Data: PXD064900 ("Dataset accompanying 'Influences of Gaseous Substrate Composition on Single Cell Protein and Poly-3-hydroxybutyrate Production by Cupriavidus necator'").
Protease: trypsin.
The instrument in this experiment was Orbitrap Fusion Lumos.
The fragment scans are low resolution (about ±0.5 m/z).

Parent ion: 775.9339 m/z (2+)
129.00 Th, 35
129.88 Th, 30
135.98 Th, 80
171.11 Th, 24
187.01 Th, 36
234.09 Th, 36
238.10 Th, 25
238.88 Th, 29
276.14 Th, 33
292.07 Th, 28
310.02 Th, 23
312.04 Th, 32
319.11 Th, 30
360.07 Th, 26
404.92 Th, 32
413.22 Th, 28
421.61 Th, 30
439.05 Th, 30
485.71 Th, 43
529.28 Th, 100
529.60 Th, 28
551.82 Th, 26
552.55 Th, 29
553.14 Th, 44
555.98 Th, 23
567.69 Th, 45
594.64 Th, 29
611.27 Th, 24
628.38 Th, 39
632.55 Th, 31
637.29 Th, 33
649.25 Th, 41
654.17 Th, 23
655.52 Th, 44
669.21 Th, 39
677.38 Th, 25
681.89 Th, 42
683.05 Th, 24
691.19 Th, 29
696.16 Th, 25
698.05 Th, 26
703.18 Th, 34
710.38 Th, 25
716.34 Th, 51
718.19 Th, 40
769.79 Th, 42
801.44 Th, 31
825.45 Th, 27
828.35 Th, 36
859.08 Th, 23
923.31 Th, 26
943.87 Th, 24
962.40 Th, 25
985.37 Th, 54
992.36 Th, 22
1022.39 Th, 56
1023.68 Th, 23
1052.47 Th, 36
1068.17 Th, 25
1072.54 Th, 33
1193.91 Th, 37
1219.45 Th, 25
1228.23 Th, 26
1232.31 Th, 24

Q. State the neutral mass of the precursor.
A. 1549.853 Da, calculated as (m/z − 1.00728) × 2.

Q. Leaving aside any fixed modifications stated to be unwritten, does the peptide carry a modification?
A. None.

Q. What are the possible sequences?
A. AGYFKDQIVPVVSK
Est. probability: 99%

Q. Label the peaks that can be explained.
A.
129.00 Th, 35 b2
129.88 Th, 30 ?
135.98 Th, 80 imm(Y)
171.11 Th, 24 ?
187.01 Th, 36 ?
234.09 Th, 36 y2
238.10 Th, 25 ?
238.88 Th, 29 ?
276.14 Th, 33 ?
292.07 Th, 28 b3
310.02 Th, 23 ?
312.04 Th, 32 ?
319.11 Th, 30 ?
360.07 Th, 26 ?
404.92 Th, 32 ?
413.22 Th, 28 ?
421.61 Th, 30 ?
439.05 Th, 30 b4
485.71 Th, 43 ?
529.28 Th, 100 y5
529.60 Th, 28 ?
551.82 Th, 26 ?
552.55 Th, 29 ?
553.14 Th, 44 ?
555.98 Th, 23 ?
567.69 Th, 45 ?
594.64 Th, 29 ?
611.27 Th, 24 y6-NH3
628.38 Th, 39 y6
632.55 Th, 31 ?
637.29 Th, 33 ?
649.25 Th, 41 ?
654.17 Th, 23 ?
655.52 Th, 44 ?
669.21 Th, 39 ?
677.38 Th, 25 ?
681.89 Th, 42 ?
683.05 Th, 24 ?
691.19 Th, 29 ?
696.16 Th, 25 ?
698.05 Th, 26 ?
703.18 Th, 34 ?
710.38 Th, 25 ?
716.34 Th, 51 ?
718.19 Th, 40 ?
769.79 Th, 42 ?
801.44 Th, 31 ?
825.45 Th, 27 ?
828.35 Th, 36 ?
859.08 Th, 23 ?
923.31 Th, 26 b8
943.87 Th, 24 ?
962.40 Th, 25 ?
985.37 Th, 54 ?
992.36 Th, 22 ?
1022.39 Th, 56 b9
1023.68 Th, 23 ?
1052.47 Th, 36 ?
1068.17 Th, 25 ?
1072.54 Th, 33 ?
1193.91 Th, 37 ?
1219.45 Th, 25 ?
1228.23 Th, 26 ?
1232.31 Th, 24 ?